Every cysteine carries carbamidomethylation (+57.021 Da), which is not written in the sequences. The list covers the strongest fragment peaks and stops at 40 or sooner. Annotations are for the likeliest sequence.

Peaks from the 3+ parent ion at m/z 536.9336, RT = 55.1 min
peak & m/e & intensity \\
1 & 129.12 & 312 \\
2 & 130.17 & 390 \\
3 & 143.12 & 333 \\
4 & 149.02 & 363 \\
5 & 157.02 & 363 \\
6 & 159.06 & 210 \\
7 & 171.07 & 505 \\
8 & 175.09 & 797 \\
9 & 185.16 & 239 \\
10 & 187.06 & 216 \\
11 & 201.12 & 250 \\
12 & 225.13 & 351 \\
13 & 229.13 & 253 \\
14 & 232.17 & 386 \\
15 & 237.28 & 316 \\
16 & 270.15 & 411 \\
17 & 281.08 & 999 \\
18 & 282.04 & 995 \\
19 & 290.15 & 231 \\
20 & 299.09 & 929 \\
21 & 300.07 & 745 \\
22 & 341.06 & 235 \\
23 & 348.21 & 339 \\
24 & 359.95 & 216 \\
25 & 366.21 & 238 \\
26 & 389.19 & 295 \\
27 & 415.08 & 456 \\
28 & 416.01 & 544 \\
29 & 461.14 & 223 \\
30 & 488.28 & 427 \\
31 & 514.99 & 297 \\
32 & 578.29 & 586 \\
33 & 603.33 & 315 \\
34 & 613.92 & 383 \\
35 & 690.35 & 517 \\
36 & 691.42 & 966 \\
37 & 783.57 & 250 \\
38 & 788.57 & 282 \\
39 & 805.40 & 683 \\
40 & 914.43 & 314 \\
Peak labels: 175.09: y1 +R, 290.15: y2 +D, 389.19: y3 +V, 488.28: y4 +V, 603.33: y5 +D, 690.35: y6 +S, 805.40: y7 +D, 237.28: b2 +HV, 366.21: b3 +E, 232.17: b4^2+ +P, 578.29: b5 +D, 691.42: b6 +L, 348.21: b3-H2O
Call: HVEPDLLDSDVVDR
Confidence in the match: confident, 99%
Lower-ranked matches: -
Mods: none | Calculated mass: 1607.7791 Da | Precursor mass error: -0.1 ppm | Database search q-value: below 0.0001 | Source protein: Glucose-6-phosphate 1-dehydrogenase (zwf, A0QP90) | Location: 70-83 | Measured neutral mass: 1607.779 Da | Residues whose order the peaks leave open: H1-V2

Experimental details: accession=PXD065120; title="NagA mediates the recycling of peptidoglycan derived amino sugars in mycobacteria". The sample was sourced from Mycolicibacterium smegmatis. Enzymatic digestion was performed using trypsin. Spectrometer: Orbitrap Fusion. Expect fragment mass errors of up to 0.5 m/z.